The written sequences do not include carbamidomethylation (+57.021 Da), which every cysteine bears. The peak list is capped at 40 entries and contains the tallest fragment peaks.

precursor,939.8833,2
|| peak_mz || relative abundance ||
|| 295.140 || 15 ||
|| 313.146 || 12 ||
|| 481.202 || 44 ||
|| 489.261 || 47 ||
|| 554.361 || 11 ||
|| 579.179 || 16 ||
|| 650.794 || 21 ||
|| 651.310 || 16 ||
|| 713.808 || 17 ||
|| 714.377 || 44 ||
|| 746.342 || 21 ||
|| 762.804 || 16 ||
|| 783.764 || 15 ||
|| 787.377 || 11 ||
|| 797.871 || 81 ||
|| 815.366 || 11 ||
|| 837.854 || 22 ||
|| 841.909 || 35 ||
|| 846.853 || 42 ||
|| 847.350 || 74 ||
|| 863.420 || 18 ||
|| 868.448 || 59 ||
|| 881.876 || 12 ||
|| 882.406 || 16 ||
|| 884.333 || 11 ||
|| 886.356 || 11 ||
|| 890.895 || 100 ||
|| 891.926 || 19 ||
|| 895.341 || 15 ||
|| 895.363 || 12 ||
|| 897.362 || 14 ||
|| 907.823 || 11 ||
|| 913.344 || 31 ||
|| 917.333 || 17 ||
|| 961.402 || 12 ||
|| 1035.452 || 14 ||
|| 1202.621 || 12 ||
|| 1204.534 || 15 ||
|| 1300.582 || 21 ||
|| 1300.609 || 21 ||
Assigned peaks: 481.202 is b6-H3PO4+ | 489.261 is y5+ | 579.179 is b6+ | 650.794 is y13++ | 713.808 is y15-H3PO4++ | 714.377 is y7+ | 746.342 is b9-H3PO4+ | 762.804 is y15++ | 797.871 is y17-H3PO4++ | 837.854 is y17-H2O++ | 846.853 is y17++ | 847.350 is y17++ isotope | 868.448 is y9+ | 890.895 is prec-H3PO4++ | 913.344 is b10-H3PO4+ | 1035.452 is y10+ | 1202.621 is y13-H3PO4+ | 1300.582 is y13+
What it could be:
#1 DAPAGS[Phospho]PPAS[Phospho]PGPQGPSTK 90%
PTMs: phosphorylation on S6 and phosphorylation on S10
Elemental formula: C73H117N21O33P2
Monoisotopic mass: 1877.7598 Da
Intensity explained: 67%
Backbone bonds with an ion: 7 of 18
Protein match: Ral guanine nucleotide dissociation stimulator-like 3 (RGL3, Q3MIN7)
Location: 564-582
Measured neutral mass: 1877.752 Da
Stretches of unproven order: D1-A2, P3-A4, G5-S6, P7-A9, P11-G12, P13-Q14, G15-K19

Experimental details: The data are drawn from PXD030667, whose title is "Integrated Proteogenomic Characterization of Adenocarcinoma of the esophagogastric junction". The sample was prepared from Homo sapiens. Tissue ground in liquid nitrogen, Triton X-100 lysis, TCA precipitation, trypsin digestion; IMAC phosphopeptide enrichment for phosphoproteome; nanoElute nanoLC on 25 cm C18 column, timsTOF Pro in PASEF mode. Protease used: trypsin.